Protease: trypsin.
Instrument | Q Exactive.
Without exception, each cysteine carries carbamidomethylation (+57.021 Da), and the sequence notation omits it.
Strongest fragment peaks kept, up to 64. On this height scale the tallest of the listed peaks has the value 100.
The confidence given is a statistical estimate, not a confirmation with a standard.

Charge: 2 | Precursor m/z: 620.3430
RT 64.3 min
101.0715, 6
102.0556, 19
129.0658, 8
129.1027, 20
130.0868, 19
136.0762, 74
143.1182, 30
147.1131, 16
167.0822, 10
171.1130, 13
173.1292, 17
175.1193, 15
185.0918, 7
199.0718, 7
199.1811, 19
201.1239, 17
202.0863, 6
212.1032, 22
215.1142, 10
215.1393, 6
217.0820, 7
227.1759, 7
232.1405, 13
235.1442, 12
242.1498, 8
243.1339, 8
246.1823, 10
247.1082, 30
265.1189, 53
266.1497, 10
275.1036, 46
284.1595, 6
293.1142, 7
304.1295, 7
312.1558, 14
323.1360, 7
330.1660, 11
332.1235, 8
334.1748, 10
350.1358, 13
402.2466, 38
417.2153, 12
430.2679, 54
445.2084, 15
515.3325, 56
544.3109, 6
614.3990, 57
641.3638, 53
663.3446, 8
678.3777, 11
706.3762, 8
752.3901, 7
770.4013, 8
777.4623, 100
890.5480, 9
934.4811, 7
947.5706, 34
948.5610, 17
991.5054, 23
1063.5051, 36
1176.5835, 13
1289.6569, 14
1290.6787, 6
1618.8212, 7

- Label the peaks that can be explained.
  175.1193 (y1 +R), 232.1405 (y2 +G), 402.2466 (y4 +GI), 515.3325 (y5 +L), 614.3990 (y6 +V), 777.4623 (y7 +Y), 890.5480 (y8 +L), 947.5706 (y9 +G), 293.1142 (b2 +EY), 350.1358 (b3 +G), 215.1142 (y2-NH3), 275.1036 (b2-H2O), 332.1235 (b3-H2O), 445.2084 (b4-H2O), 102.0556 (a1), 265.1189 (a2), 143.1182 (GL-CO internal), 171.1130 (GL internal), 334.1748 (YGL internal), 136.0762 (imm. Y)

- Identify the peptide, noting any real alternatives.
  EYGLYVLGIGR
Confidence: 99%

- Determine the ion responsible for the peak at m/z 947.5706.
  Peak at m/z 947.5706, assigned y9: the last 9 residues (GLYVLGIGR), charge 1+.

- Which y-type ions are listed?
  y1, y2, y4, y5, y6, y7, y8 and y9.

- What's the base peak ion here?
  You are looking at y7 at m/z 777.4623, which corresponds to the last 7 residues (YVLGIGR), charge 1+.

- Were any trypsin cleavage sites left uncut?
  Zero.